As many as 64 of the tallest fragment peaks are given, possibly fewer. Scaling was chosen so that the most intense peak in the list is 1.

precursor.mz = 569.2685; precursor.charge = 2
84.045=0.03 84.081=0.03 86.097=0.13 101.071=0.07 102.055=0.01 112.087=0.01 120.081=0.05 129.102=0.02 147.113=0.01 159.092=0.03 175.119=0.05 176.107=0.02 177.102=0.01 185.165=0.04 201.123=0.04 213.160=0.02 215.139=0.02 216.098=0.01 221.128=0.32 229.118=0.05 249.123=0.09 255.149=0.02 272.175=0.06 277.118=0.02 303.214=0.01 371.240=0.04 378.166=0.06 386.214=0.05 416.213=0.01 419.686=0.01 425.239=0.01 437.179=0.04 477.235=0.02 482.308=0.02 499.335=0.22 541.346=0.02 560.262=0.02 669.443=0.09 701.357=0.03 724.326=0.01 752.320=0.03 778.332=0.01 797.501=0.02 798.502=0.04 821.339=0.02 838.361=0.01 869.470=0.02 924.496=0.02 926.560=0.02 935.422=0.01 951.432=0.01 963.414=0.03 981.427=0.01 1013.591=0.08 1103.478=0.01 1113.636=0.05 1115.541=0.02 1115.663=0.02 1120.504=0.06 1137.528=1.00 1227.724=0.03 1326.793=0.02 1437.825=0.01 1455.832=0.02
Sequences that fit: {"WIDVSEPNR plus a sodium ion in place of a proton (+21.982 Da), site not determined": "low, 55%", "another sequence or form": "low, 45%"}
Neutral mass: 1136.522 Da
Matched peaks:
Imm-E-H2O: 84.05
Imm-L/I: 86.10
Imm-E: 102.06
Imm-R-NH3: 112.09
Imm-W: 159.09
y1: 175.12
y4-H2O++: 249.12
a2: 272.18
y3: 386.21
y7++: 419.69
b3: 437.18
precursor-H2O++: 560.26
y6: 701.36
a6: 724.33
b6: 752.32
y7-NH3: 821.34
y7: 838.36
a8: 935.42
b8: 963.41
precursor: 1137.53

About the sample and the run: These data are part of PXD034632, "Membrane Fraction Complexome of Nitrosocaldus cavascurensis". In terms of species, the sample is from Candidatus Nitrosocaldus cavascurensis. The sample: material: cell membrane fraction; medium: freshwater medium with 1 mM ammonium chloride and 1 mM pyruvate; setting: bioreactor batch culture at 68 °C, pH 7.0; extract: n-dodecyl-beta-D-maltoside solubilized membrane proteins, blue-native PAGE gel bands. Protein cleavage by trypsin. The instrument used was Q Exactive HF. Where isotope peaks gave a fragment's charge, it was converted to its singly charged m/z.